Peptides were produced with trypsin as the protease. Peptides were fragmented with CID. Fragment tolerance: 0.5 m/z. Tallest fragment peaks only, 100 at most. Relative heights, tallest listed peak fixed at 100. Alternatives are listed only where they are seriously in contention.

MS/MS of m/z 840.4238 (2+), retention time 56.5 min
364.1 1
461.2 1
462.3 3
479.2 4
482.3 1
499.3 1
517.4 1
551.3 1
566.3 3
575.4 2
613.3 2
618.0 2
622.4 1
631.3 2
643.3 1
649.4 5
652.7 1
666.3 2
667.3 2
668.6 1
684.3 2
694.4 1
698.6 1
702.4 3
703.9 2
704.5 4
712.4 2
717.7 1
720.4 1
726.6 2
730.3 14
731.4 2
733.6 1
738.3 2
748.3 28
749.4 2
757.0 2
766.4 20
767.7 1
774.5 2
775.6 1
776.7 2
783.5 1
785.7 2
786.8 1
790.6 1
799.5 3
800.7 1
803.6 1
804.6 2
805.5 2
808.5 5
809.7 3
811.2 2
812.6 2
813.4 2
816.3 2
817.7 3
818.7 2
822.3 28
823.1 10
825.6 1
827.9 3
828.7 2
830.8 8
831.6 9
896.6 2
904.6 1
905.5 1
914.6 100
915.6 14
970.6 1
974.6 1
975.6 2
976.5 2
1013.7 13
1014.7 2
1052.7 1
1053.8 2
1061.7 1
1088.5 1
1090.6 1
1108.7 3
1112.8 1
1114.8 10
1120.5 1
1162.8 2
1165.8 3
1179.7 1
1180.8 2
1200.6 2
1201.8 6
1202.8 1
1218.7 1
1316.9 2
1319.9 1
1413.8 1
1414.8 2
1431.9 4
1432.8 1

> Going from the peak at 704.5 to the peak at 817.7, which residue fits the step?
The spacing comes out at 113.2. That corresponds to leucine or isoleucine (L/I), residue mass 113.1.

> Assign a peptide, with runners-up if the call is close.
{"M(ox)TDDSTVPIEITITK": "almost certain"}

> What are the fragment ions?
* 914.6 = y8
* 748.3 = b7-H2O
* 766.4 = b7
* 915.6 = y8+i
* 1013.7 = y9
* 1114.8 = y10
* 831.6 = parent-H2O^2
* 1201.8 = y11
* 649.4 = b6-H2O
* 704.5 = y6
* 479.2 = b4
* 1431.9 = y13
* 566.3 = b5
* 817.7 = y7
* 462.3 = y4
* 799.5 = y7-H2O
* 575.4 = y5
* 976.5 = b9
* 1316.9 = y12
* 738.3 = a7
* 667.3 = b6
* 749.4 = b7-H2O+i
* 1014.7 = y9+i
* 818.7 = y7+i
* 800.7 = y7-H2O+i
* 1202.8 = y11+i

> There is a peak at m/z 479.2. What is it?
m/z 479.2 represents b4, namely the first 4 residues (MTDD), charge 1+.

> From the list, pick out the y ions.
y4, y5, y6, y7, y8, y9, y10, y11, y12 and y13.